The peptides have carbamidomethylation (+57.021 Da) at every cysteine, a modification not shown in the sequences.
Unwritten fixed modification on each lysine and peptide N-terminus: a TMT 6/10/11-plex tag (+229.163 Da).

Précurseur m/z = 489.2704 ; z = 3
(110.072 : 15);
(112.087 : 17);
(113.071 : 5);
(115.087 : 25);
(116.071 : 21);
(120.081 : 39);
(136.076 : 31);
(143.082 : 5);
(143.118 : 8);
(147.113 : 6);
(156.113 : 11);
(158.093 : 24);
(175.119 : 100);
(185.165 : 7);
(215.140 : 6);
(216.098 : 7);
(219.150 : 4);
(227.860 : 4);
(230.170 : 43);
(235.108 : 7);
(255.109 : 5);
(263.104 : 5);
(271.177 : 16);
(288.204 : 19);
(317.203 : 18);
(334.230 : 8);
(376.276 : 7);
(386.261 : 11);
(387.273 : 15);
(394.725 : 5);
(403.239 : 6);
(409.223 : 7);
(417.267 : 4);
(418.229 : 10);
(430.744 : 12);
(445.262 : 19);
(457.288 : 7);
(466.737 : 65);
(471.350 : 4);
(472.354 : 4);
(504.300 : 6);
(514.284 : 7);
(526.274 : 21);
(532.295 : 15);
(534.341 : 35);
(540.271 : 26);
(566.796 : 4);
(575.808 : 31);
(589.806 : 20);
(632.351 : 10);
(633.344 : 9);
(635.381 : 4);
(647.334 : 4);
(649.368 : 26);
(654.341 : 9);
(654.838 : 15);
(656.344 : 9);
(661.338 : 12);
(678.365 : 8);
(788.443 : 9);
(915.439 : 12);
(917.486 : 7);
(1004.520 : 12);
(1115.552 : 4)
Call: SQSERDFVLR
Conf.: very strong, 99%
Runners-up: none found
Modified residues: only the fixed ones
Formula: C60[13C]4H105N18[15N]O20
Monoisotopic mass: 1464.7888 Da
Neutral mass: 1464.789 Da
Residues whose order the peaks leave open: none
Ion assignments:
175.119 → y1
288.204 → y2
387.273 → y3
534.341 → y4
649.368 → y5
403.239 → y6(2+)
317.203 → b1
445.262 → b2
532.295 → b3
661.338 → b4
409.223 → b5(2+)
466.737 → b6(2+)
540.271 → b7(2+)
589.806 → b8(2+)
158.093 → y1-17
271.177 → y2-17
788.443 → y6-17
394.725 → y6-17(2+)
917.486 → y7-17
1004.520 → y8-17
566.796 → y9-17(2+)
514.284 → b3-18
915.439 → b6-17
417.267 → a2
504.300 → a3
633.344 → a4
216.098 → int(QS)
235.108 → int(DF-28)
263.104 → int(DF)
112.087 → imm R-17
120.081 → imm F
230.170 → tag ion

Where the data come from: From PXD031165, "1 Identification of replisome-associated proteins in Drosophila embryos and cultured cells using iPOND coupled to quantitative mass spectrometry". Sampled organism(s): Drosophila melanogaster. The sample: extract: iPOND streptavidin pull-down of EdU-labelled nascent chromatin; multiplexed conditions: EdU pulse and thymidine chase replicates. Protease: trypsin. Fragmentation used: HCD.